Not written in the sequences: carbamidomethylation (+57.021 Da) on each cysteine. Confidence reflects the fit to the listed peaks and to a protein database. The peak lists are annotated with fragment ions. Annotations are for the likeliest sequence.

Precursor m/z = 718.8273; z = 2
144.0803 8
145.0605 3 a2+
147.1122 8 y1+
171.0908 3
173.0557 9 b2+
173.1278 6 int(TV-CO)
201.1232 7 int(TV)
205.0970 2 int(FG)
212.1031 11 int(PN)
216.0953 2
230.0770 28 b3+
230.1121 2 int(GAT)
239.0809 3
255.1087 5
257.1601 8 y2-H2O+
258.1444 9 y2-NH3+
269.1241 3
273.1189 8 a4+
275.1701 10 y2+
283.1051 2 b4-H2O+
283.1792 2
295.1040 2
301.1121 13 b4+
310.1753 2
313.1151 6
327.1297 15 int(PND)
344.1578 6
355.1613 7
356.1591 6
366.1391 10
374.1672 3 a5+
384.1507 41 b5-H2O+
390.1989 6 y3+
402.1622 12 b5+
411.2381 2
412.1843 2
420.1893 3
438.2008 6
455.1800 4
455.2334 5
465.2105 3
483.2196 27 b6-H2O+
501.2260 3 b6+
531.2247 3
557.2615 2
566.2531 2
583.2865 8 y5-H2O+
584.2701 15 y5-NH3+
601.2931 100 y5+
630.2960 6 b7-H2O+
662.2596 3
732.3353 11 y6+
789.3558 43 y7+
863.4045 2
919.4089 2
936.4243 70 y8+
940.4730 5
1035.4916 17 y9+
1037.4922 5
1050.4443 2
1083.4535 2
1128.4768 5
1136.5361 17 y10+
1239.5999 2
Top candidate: N(+0.98)GGATVFGMPNDQK
How sure: 99%
Modified residues: deamidation on N1 | Mass error: -0.1 ppm | Cleavages seen: 11 of 13 | Neutral mass: 1435.640 Da | Residues the ladder does not order: N1-G2, P10-N11

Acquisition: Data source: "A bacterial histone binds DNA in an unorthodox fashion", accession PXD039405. Recorded for this sample: organism: Bdellovibrio bacteriovorus; material: cells; extract: whole cell extract; method: Q Exactive, HCD, 120 min gradient. Peptides were generated by digestion with trypsin. Fragmented by HCD.